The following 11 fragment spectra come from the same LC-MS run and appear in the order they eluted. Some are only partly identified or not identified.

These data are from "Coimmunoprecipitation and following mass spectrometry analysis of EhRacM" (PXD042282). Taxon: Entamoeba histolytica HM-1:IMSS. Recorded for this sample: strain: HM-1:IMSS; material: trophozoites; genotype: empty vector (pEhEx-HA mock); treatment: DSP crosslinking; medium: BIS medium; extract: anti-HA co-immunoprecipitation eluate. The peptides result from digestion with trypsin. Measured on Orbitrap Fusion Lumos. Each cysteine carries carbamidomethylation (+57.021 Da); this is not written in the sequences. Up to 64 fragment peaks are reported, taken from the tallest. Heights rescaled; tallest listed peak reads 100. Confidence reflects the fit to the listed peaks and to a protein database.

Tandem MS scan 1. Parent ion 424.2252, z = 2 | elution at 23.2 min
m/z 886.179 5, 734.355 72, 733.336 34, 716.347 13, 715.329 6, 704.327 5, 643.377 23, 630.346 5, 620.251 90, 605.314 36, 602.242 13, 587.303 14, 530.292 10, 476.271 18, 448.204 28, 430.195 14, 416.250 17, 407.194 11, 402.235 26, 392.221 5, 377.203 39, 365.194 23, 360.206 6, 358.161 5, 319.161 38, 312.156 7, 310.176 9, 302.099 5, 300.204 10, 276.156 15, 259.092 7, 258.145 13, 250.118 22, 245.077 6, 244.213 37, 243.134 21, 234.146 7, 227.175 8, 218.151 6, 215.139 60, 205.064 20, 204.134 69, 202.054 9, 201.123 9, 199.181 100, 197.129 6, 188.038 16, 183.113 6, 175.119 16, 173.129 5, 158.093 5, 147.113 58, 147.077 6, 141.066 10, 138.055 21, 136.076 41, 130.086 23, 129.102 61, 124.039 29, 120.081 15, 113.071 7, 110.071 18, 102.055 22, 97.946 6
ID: IEEVTEK (98%)
Backbone bonds with an ion: 6 of 6
Measured neutral mass: 846.436 Da
Interpreted peaks: 102.055 -> immonium E | 129.102 -> y1-H2O | 130.086 -> y1-NH3 | 147.113 -> y1 | 215.139 -> a2 | 243.134 -> b2 | 258.145 -> y2-H2O | 276.156 -> y2 | 358.161 -> internal EEV | 377.203 -> y3 | 476.271 -> y4 | 587.303 -> y5-H2O | 605.314 -> y5 | 716.347 -> y6-H2O | 734.355 -> y6

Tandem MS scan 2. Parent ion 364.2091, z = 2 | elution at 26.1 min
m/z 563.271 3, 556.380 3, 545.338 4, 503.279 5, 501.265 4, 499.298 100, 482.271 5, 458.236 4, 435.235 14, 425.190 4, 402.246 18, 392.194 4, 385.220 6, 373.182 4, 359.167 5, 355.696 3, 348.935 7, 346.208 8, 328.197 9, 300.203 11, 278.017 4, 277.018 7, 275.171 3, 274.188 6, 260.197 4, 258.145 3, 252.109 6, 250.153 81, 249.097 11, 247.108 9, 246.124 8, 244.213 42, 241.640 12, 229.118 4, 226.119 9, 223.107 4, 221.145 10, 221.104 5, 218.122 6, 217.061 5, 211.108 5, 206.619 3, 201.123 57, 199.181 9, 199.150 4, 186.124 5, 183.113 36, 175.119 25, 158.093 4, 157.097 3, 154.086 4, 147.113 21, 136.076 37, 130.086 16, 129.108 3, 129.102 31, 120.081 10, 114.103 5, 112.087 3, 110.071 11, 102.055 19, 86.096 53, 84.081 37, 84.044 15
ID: not identified
Measured neutral mass: 726.404 Da

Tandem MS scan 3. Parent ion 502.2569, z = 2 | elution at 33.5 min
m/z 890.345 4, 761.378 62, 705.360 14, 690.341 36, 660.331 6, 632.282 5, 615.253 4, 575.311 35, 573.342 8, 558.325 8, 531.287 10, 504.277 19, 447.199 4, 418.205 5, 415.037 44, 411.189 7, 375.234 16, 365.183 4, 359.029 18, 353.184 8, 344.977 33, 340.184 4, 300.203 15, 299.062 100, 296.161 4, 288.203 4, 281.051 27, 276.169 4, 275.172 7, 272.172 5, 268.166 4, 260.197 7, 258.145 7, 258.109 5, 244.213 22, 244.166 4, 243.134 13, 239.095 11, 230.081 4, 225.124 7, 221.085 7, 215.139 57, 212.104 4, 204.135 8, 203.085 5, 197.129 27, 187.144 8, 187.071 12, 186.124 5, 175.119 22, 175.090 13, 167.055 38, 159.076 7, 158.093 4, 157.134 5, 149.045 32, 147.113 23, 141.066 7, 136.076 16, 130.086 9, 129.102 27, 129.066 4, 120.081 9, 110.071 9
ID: ELADAEVTR (99%)
Backbone bonds with an ion: 7 of 8
Source protein: Nuclease sbcCD subunit C (EHI_133540, C4M1L8)
Measured neutral mass: 1002.499 Da
Interpreted peaks: 158.093 -> y1-NH3 | 175.119 -> y1 | 215.139 -> a2 | 225.124 -> b2-H2O | 243.134 -> b2 | 258.109 -> internal ADA | 276.169 -> y2 | 296.161 -> b3-H2O | 375.234 -> y3 | 411.189 -> b4-H2O | 504.277 -> y4 | 575.311 -> y5 | 690.341 -> y6 | 761.378 -> y7

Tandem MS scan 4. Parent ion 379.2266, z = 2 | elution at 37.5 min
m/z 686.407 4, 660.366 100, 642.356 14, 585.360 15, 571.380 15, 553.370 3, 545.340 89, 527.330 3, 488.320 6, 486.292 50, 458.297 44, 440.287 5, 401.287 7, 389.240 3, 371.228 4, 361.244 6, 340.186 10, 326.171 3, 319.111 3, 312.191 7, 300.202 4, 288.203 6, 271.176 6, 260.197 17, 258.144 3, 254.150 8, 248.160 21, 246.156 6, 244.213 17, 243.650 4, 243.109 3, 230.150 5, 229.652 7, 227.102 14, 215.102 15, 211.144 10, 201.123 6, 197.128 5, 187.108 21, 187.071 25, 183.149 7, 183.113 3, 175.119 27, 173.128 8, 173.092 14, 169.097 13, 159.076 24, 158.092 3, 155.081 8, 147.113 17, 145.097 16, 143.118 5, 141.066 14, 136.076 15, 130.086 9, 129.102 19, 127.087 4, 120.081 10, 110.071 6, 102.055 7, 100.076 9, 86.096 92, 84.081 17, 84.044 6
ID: ATVPELK (95%)
Backbone bonds with an ion: 6 of 6
Source protein: Alcohol dehydrogenase, putative (EHI_166490, C4M7F5)
Measured neutral mass: 756.439 Da
Interpreted peaks: 84.044 -> immonium E-H2O | 84.081 -> immonium K-NH3 | 86.096 -> immonium L/I | 102.055 -> immonium E | 129.102 -> y1-H2O | 130.086 -> y1-NH3 | 145.097 -> a2 | 147.113 -> y1 | 155.081 -> b2-H2O | 173.092 -> b2 | 243.650 -> y4²⁺ | 254.150 -> b3-H2O | 260.197 -> y2 | 326.171 -> internal VPE | 340.186 -> internal PEL | 371.228 -> y3-H2O | 389.240 -> y3 | 486.292 -> y4 | 585.360 -> y5 | 686.407 -> y6

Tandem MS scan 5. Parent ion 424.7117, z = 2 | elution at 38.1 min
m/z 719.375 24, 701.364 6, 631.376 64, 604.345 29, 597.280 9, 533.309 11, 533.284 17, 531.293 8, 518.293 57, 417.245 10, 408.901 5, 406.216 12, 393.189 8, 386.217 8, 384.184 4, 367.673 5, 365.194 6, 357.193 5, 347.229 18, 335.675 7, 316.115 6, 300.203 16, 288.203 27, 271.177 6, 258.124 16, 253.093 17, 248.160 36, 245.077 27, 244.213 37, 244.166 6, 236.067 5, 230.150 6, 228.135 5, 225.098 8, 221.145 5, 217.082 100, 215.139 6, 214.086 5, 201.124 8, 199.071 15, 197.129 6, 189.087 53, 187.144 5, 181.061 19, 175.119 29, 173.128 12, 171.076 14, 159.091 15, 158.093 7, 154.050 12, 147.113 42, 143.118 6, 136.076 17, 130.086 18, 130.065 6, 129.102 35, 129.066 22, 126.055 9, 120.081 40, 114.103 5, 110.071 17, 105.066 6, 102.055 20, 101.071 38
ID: DEAWVTK (85%)
Backbone bonds with an ion: 5 of 6
Source protein: Actin-related protein 2 (EHI_111050, C4M5I6)
Measured neutral mass: 847.409 Da
Interpreted peaks: 102.055 -> immonium E | 129.102 -> y1-H2O | 130.086 -> y1-NH3 | 147.113 -> y1 | 159.091 -> immonium W | 217.082 -> a2 | 230.150 -> y2-H2O | 245.077 -> b2 | 248.160 -> y2 | 316.115 -> b3 | 347.229 -> y3 | 357.193 -> internal AWV | 533.309 -> y4 | 604.345 -> y5

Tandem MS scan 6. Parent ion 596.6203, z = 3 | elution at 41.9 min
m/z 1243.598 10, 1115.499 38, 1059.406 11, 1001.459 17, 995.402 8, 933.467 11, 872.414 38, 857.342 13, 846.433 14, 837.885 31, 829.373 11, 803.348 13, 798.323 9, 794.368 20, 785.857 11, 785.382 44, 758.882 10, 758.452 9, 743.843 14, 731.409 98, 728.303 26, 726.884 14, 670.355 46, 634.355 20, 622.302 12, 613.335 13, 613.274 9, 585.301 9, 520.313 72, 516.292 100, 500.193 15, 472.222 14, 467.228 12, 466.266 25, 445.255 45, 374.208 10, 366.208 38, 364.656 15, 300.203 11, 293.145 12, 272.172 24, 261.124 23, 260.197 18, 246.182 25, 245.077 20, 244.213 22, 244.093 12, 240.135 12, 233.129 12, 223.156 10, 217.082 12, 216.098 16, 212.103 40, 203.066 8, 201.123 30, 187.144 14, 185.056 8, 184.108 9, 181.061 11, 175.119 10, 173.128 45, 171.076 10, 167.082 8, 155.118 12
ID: no peptide assigned
Measured neutral mass: 1786.839 Da
Seems to contain ions of: NM(+15.99)HTIDESDPNPYIK (3+), giving 260.197 -> y2 | 500.193 -> b4 | 520.313 -> y4 | 613.274 -> b5 | 634.355 -> y5 | 728.303 -> b6 | 731.409 -> y6 | 846.433 -> y7 | 857.342 -> b7 | 933.467 -> y8 | 1059.406 -> b9

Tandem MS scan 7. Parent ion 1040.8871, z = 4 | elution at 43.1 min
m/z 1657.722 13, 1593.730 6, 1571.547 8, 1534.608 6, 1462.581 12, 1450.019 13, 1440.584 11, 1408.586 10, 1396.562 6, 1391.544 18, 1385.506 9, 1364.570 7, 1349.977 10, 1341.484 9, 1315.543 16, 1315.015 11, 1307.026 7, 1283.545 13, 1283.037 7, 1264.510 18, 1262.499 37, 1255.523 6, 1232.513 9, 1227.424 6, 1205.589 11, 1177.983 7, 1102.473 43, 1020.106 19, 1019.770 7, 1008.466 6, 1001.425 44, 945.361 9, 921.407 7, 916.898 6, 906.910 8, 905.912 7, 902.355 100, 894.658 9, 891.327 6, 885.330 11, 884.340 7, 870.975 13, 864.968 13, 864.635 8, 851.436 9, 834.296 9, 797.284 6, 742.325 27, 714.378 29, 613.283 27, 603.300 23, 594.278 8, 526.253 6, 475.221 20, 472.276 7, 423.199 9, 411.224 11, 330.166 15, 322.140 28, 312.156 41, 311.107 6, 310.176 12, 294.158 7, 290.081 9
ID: unassigned
Measured neutral mass: 4159.519 Da

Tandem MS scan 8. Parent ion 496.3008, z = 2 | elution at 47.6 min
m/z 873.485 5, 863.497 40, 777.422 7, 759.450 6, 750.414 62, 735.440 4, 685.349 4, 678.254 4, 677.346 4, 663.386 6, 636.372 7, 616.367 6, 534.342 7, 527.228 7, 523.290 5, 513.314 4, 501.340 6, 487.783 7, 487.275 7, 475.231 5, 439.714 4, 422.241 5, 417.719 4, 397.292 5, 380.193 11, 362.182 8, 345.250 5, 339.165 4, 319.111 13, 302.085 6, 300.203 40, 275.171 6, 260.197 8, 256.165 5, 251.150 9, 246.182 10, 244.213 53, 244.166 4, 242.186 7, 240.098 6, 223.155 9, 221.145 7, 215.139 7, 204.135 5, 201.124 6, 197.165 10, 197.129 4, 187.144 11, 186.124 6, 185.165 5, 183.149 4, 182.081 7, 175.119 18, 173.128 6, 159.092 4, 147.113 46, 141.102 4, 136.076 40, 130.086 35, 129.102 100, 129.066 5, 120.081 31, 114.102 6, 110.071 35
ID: KLSEFIVR (85%)
Backbone bonds with an ion: 5 of 7
Source protein: Zn-dependent peptidase, putative (EHI_124430, C4LZH9)
Measured neutral mass: 990.587 Da
Interpreted peaks: 120.081 -> immonium F | 175.119 -> y1 | 242.186 -> b2 | 487.783 -> precursor-NH3²⁺ | 534.342 -> y4 | 663.386 -> y5 | 750.414 -> y6 | 863.497 -> y7
Another precursor seems to contribute: QQVLTFAGK (2+), giving 147.113 -> y1 | 204.135 -> y2 | 275.171 -> y3 | 422.241 -> y4 | 523.290 -> y5 | 636.372 -> y6 | 735.440 -> y7

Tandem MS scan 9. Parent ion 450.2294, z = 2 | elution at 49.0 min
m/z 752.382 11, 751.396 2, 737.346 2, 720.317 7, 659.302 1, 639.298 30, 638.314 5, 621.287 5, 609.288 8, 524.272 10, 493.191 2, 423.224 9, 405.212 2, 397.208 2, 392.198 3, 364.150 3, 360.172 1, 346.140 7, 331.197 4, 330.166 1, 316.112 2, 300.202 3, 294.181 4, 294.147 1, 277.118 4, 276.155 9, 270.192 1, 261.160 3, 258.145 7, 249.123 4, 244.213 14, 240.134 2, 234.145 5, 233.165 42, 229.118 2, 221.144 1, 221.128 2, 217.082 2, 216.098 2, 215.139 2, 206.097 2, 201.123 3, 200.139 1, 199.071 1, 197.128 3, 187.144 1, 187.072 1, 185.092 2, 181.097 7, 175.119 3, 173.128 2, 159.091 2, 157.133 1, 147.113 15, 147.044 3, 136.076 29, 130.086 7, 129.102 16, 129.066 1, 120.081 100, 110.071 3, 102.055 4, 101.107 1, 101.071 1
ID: not identified
Measured neutral mass: 898.444 Da

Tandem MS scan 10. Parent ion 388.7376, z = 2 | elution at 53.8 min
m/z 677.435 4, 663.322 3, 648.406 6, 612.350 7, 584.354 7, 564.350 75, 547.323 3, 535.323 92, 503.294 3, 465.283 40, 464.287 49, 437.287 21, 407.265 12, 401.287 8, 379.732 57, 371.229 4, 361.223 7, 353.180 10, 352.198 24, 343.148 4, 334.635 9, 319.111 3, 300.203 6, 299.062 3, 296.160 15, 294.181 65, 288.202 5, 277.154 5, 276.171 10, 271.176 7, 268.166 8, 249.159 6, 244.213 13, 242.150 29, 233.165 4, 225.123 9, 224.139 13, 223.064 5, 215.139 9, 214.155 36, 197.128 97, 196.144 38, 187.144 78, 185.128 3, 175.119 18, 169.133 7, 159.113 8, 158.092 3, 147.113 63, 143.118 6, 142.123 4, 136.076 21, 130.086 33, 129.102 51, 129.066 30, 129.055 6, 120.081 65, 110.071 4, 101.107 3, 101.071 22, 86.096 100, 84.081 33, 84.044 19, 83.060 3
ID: QIAGLFK (98%)
Backbone bonds with an ion: 6 of 6
Source protein: Vacular protein sorting 33A, putative (EHI_135210, C4M107)
Measured neutral mass: 775.461 Da
Interpreted peaks: 84.044 -> immonium Q-NH3 | 84.081 -> immonium K-NH3 | 86.096 -> immonium L/I | 101.071 -> a1 | 101.107 -> immonium K | 120.081 -> immonium F | 129.066 -> internal AG | 129.102 -> y1-H2O | 130.086 -> y1-NH3 | 147.113 -> y1 | 185.128 -> internal IA | 214.155 -> a2 | 224.139 -> b2-H2O | 225.123 -> b2-NH3 | 242.150 -> b2 | 268.166 -> y5²⁺ | 276.171 -> y2-H2O | 277.154 -> y2-NH3 | 294.181 -> y2 | 296.160 -> b3-NH3 | 352.198 -> b4-H2O | 353.180 -> b4-NH3 | 379.732 -> precursor-H2O²⁺ | 407.265 -> y3 | 464.287 -> y4 | 465.283 -> b5-H2O | 535.323 -> y5 | 612.350 -> b6-H2O | 648.406 -> y6

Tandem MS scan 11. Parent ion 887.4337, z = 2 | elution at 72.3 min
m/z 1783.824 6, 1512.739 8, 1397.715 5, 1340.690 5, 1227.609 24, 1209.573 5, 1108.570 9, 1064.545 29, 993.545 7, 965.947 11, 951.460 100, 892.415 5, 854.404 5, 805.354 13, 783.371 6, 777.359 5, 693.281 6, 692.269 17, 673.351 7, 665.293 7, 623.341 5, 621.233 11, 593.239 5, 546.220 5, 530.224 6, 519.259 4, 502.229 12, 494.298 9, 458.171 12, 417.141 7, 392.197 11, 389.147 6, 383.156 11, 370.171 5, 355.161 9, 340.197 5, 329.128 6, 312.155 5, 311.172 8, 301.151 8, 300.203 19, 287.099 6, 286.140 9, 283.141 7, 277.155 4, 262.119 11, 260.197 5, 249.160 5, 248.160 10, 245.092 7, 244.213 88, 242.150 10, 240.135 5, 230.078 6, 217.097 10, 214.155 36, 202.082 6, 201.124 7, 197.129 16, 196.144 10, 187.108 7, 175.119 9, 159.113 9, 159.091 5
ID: FNNGLYLPACEYALK selected as M+1 (90%)
Backbone bonds with an ion: 11 of 14
Measured neutral mass: 1772.853 Da (M+1 peak)
Interpreted peaks: 245.092 -> b2-NH3 | 260.197 -> y2 | 262.119 -> b2 | 329.128 -> internal PAC | 458.171 -> internal PACE | 494.298 -> y4 | 621.233 -> internal PACEY | 623.341 -> y5 | 692.269 -> internal PACEYA | 783.371 -> y6 | 854.404 -> y7 | 951.460 -> y8 | 1064.545 -> y9 | 1227.609 -> y10 | 1340.690 -> y11 | 1397.715 -> y12